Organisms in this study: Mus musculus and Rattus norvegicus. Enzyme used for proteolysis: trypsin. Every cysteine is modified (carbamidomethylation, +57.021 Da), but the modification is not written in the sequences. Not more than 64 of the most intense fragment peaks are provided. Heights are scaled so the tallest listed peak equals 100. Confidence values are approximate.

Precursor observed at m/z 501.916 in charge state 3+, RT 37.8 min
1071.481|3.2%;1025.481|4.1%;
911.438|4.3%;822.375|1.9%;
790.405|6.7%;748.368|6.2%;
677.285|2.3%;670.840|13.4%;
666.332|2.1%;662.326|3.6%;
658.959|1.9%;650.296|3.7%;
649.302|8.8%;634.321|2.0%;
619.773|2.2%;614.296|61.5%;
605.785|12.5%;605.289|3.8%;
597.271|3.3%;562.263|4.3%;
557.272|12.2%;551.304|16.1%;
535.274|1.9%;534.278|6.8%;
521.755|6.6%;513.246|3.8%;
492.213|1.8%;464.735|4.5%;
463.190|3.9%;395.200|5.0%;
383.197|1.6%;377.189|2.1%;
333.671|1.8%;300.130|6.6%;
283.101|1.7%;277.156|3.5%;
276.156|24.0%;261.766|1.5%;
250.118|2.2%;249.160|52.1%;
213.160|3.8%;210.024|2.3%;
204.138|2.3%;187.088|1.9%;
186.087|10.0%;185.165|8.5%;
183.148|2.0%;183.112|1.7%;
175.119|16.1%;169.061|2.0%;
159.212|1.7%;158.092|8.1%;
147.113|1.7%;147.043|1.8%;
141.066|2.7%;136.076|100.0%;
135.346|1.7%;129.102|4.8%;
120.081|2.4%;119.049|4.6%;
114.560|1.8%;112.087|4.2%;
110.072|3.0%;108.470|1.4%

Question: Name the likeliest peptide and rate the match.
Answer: YINANYVDGYRR
Match confidence: very strong

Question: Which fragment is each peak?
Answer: 112.09: imm(R-NH3); 136.08: imm(Y); 158.09: y1-NH3; 175.12: y1; 186.09: internal NA; 249.16: a2; 276.16: y4^2; 277.16: b2; 300.13: internal NAN; 333.67: y5^2; 463.19: internal NANY; 464.74: y7^2; 513.25: y8-NH3^2; 521.76: y8^2; 534.28: y4-NH3; 551.30: y4; 557.27: y9^2; 605.29: y10-H2O^2; 605.79: y10-NH3^2; 614.30: y10^2; 649.30: y5-NH3; 662.33: y11-NH3^2; 666.33: y5; 670.84: y11^2; 748.37: y6-NH3; 911.44: y7-NH3; 1025.48: y8-NH3

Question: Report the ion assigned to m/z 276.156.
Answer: The ion y4^2 gives the peak at m/z 276.156; it corresponds to the last 4 residues (GYRR), charge 2+.

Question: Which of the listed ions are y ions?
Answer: y1, y4, y5, y7, y8, y9, y10 and y11.

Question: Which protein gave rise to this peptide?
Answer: Receptor-type tyrosine-protein phosphatase S (Ptprs, B0V2N1, Mus musculus), residues 1405 to 1416; the same sequence is also encoded elsewhere (other genes: 3).

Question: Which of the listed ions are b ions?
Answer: b2.